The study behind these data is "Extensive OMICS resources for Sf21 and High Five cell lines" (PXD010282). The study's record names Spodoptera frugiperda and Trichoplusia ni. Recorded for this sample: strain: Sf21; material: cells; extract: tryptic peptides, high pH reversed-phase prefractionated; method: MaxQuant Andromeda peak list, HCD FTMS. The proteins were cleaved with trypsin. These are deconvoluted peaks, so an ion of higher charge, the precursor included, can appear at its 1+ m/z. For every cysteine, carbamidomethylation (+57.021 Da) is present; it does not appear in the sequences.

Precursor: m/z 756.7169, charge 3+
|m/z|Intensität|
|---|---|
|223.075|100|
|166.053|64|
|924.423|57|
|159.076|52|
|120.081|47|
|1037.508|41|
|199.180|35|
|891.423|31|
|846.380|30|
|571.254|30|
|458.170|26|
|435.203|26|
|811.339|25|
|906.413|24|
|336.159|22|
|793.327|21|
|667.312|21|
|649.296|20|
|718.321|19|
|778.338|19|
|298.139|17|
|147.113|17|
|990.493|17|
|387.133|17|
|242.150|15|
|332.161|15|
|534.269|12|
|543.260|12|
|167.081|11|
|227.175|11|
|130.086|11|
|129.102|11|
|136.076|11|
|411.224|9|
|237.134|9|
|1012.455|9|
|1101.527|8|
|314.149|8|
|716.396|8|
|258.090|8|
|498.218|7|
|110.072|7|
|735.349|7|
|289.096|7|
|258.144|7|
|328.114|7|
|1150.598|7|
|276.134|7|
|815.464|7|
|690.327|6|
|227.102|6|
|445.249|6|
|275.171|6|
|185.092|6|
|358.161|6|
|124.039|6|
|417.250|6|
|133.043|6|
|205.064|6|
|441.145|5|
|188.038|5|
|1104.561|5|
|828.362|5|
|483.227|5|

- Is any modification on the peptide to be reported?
  No, nothing to report.

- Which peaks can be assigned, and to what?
  147.113 y1; 275.171 y2; 435.203 y3; 534.269 y4; 649.296 y5; 778.338 y6; 891.423 y7; 990.493 y8; 237.134 b2; 498.218 b4; 298.139 b5^2; 811.339 b7; 924.423 b8; 1037.508 b9; 1150.598 b10; 129.102 y1-H2O; 130.086 y1-NH3; 258.144 y2-NH3; 1101.527 y9-NH3; 793.327 b7-H2O; 906.413 b8-H2O; 358.161 internal-LED; 110.072 immonium H; 133.043 immonium C(cam)

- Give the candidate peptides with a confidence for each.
  VHCTPDTIILQVLEDVCQK (prob. 99%)

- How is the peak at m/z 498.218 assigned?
  The m/z 498.218 peak is b4, meaning the first 4 residues (VHCT), charge 1+.

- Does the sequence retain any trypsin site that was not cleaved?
  Count: 0.

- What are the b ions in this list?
  b2, b4, b5, b7, b8, b9 and b10.

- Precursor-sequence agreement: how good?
  m/z calculated: 756.7169. Resulting error: -0.1 ppm.